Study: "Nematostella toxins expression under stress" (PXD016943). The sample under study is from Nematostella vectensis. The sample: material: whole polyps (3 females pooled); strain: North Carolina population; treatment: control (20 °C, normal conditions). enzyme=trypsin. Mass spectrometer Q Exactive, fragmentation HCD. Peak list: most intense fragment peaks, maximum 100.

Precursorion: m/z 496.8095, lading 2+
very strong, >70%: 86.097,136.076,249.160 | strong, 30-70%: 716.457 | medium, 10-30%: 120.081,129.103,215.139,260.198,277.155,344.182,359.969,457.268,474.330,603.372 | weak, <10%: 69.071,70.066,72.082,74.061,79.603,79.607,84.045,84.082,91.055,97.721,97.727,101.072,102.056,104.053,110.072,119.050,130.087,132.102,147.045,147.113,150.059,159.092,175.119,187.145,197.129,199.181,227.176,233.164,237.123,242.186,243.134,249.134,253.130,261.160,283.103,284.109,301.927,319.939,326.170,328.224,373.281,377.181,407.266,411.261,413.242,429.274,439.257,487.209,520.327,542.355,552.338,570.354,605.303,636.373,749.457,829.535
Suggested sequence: YILETLIK (secure)
Chemical formula: C48H81N9O13
Calculated mass: 991.5954 Da
Mass error: +9.1 ppm
Bonds covered: 7 of 7
Observed mass: 991.604 Da
Fragment annotation: y1 +K at 147.113 | y2 +I at 260.198 | y3 +L at 373.281 | y4 +T at 474.330 | y5 +E at 603.372 | y6 +L at 716.457 | y7 +I at 829.535 | b2 +YI at 277.155 | y1-H2O at 129.103 | y1-NH3 at 130.087 | y2-H2O at 242.186 | a2 at 249.160 | internal TL-CO at 187.145 | internal TL-H2O at 197.129 | internal IL-CO at 199.181 | internal TL at 215.139 | internal IL at 227.176 | internal LE at 243.134 | internal LET-H2O at 326.170 | internal TLI at 328.224 | internal LET at 344.182 | internal ILET at 457.268 | immonium T at 74.061 | immonium E-H2O at 84.045 | immonium K-NH3 at 84.082 | immonium L/I at 86.097 | immonium E at 102.056 | immonium Y at 136.076